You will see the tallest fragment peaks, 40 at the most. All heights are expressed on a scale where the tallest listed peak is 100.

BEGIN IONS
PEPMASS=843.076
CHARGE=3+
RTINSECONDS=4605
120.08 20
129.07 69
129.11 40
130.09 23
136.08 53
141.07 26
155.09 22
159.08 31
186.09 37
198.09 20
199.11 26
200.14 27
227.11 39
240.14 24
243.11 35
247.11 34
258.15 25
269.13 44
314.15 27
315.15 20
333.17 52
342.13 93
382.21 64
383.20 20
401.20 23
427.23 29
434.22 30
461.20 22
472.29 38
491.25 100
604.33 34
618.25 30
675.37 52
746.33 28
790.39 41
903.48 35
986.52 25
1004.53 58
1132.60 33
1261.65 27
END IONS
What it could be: {"AGANLYTSPEDFEKTIDAIGTGEK": 0.99}
Modifications: none
Molecular formula: C110H171N27O41
Bonds covered: 13 of 23
Residues the ladder does not order: A1-G2, A3-N4, Y6-F12, G22-K24
Peak labels: 120.08 immonium F | 129.07 b2 | 130.09 y1-NH3 | 136.08 immonium Y | 186.09 int(AN) | 243.11 int(GAN) | 258.15 y2-H2O | 314.15 b4 | 333.17 y3 | 342.13 int(PED) | 401.20 int(TIDA) | 427.23 b5 | 434.22 y4 | 491.25 y5 | 604.33 y6 | 675.37 y7 | 746.33 int(PEDFEK) | 790.39 y8 | 903.48 y9 | 986.52 y10-H2O | 1004.53 y10 | 1132.60 y11 | 1261.65 y12

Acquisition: Source species: Corynebacterium glutamicum ATCC 13032. Sample conditions: strain: ATCC 13032; genotype: wild type; material: cells; medium: glucose minimal medium; time: late exponential phase; treatment: regular iron; dose: 36 µM iron. The enzyme used for digestion was trypsin. Tandem mass spectra were obtained on TripleTOF 6600.